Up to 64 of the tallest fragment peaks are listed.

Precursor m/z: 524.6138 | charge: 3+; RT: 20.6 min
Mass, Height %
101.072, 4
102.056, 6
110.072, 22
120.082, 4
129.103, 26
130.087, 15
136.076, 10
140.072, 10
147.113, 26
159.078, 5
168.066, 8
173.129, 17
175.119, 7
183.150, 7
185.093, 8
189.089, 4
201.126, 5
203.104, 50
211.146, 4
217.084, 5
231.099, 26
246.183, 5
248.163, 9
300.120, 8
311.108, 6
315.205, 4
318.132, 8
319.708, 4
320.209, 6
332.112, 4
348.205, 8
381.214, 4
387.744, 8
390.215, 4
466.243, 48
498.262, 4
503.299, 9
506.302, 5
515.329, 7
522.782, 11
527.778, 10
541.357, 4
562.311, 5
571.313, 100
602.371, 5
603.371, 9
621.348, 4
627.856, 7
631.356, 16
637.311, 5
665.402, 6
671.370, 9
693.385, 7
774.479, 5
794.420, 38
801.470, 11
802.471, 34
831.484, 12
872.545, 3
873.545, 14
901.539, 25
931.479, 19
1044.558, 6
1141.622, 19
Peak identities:
101.072  Imm-Q
102.056  Imm-E
110.072  Imm-H
136.076  Imm-Y
173.129  int SI-CO
175.119  y1+
183.150  int IP-CO
189.089  int ES-CO
201.126  int SI
203.104  a2+
211.146  int IP
217.084  int ES
231.099  b2+
300.120  b3-H2O+
318.132  b3+
348.205  int PLH
390.215  y3+
466.243  y7++
503.299  y4+
522.782  y8++
562.311  y9-H2O++
571.313  y9++
627.856  y10++
631.356  y5+
671.370  y11++
794.420  y6+
931.479  y7+
1044.558  y8+
1141.622  y9+
Best hit: TESIPLHYQLTNR [99%]
Chemical formula: C69H110N20O22
Intensity explained: 60%
Cleavages seen: 10 of 12
Source protein: GntR bacterial regulatory protein HTH signature (DEACI_0056, A0A8S0X771)
Protein's organism: Acididesulfobacillus acetoxydans
Order not shown by the fragments: T1-E2, T11-N12

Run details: The sample material stems from Acididesulfobacillus acetoxydans. Conditions of this sample: strain: DSM 29876; material: cells; medium: anoxic basal medium with glycerol and yeast extract; time: mid-exponential phase; treatment: nitrate as electron acceptor (20 mM nitrate). The protease here was trypsin. The instrument in this experiment was Orbitrap Exploris 480; ions were fragmented by HCD.